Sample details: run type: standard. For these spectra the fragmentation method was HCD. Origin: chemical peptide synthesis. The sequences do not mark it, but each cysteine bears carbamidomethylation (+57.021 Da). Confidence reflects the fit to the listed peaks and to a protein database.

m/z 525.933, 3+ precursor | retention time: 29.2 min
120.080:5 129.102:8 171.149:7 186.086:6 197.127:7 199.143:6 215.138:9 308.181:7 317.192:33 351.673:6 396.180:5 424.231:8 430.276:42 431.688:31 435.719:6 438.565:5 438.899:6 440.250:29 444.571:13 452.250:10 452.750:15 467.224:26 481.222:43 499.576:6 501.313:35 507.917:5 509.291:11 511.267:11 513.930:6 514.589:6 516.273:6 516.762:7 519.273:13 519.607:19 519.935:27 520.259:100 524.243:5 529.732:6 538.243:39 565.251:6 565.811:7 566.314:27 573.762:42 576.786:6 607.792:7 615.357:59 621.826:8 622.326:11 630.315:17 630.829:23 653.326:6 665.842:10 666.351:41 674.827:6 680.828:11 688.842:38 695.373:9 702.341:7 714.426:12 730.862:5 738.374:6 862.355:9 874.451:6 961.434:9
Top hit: SKAHMFCVNALAAR
Reliability: 99%
PTMs: only the fixed ones
Formula: C67H110N22O18S2
Monoisotopic mass: 1574.7810 Da
What each peak is: {"120.080": "imm. F", "186.086": "int. NA", "308.181": "y6++", "317.192": "y3", "351.673": "b6++", "424.231": "b4", "430.276": "y4", "431.688": "b7++", "481.222": "b8++", "501.313": "y5", "511.267": "y9++", "519.935": "precursor-H2O+++", "520.259": "precursor-NH3+++", "529.732": "b9-NH3++", "538.243": "b9++", "565.251": "b10-NH3++", "573.762": "b10++", "576.786": "y10++", "615.357": "y6", "680.828": "y12++", "702.341": "b6", "714.426": "y7", "874.451": "y8", "961.434": "b8"}